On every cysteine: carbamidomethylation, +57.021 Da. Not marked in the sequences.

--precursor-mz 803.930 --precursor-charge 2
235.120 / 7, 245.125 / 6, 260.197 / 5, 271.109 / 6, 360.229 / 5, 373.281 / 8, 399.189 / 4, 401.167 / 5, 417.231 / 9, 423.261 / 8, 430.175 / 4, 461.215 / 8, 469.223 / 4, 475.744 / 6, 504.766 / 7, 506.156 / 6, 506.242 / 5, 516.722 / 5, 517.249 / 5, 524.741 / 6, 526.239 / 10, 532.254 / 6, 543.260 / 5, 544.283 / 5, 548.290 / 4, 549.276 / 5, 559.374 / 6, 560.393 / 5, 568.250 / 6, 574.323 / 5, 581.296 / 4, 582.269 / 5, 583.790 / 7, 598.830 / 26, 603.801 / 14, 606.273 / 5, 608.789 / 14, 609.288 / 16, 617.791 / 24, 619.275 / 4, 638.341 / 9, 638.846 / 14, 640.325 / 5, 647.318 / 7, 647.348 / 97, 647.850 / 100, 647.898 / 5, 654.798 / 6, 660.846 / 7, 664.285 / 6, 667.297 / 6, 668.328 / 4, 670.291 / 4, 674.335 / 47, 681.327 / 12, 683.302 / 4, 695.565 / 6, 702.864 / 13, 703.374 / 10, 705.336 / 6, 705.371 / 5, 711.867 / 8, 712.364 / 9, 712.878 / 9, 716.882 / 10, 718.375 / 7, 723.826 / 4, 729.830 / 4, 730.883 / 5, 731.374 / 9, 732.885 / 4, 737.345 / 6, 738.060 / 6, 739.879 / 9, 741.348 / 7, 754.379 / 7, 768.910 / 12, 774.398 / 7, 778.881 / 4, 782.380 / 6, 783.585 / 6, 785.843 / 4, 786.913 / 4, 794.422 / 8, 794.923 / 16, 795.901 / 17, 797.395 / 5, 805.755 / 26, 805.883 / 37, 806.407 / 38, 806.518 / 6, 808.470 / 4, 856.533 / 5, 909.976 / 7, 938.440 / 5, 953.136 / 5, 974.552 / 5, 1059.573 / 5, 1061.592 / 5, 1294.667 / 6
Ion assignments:
y2+	260.197
y3+	373.281
b9++	524.741
b5+	548.290
y5+	559.374
y10++	598.830
int(PHSFH)	606.273
b11-H2O++	608.789
b11-H2O++ iso1	609.288
b11++	617.791
y11-H2O++	638.341
y11-NH3++	638.846
y11++	647.348
y11++ iso1	647.850
b12++	674.335
y12-H2O++	702.864
y12++	711.867
y12++ iso1	712.364
b13++	730.883
b7+	782.380
precursor-H2O++	794.923
y7-NH3+	808.470
y9+	1059.573
Top hit: AIEPHSFHESVLIK
Estimated probability: 99%
Not ruled out: none in contention
PTMs: none
Elemental formula: C74H115N19O21
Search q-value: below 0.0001

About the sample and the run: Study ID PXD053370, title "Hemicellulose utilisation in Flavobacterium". This one is from Flavobacterium sp. F52. Conditions of this sample: strain: DSM2064 (UW101); material: whole cells; medium: minimal A medium with glucose. Enzyme used for proteolysis: trypsin. Acquisition instrument: Orbitrap Fusion.